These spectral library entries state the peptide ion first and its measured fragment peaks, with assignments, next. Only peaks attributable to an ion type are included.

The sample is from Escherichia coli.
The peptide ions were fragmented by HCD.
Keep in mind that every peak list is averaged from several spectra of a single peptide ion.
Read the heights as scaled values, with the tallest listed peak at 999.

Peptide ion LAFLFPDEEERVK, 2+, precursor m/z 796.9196
'120.08': 515 <Imm-F>
'129.10': 216 <y1-H2O>
'147.11': 109 <y1>
'157.13': 188 <a2>
'185.13': 261 <b2>
'229.15': 81 <y2-NH3>
'332.20': 591 <b3>
'417.29': 108 <a4>
'445.28': 106 <b4>
'479.27': 77 <AFLF internal>
'501.25': 151 <y8²⁺>
'574.78': 107 <y9²⁺>
'789.41': 128 <y6>
'904.44': 74 <y7>
'1001.49': 999 <y8>
'1148.56': 377 <y9>
'1261.65': 102 <y10>
Chance of being right: 99%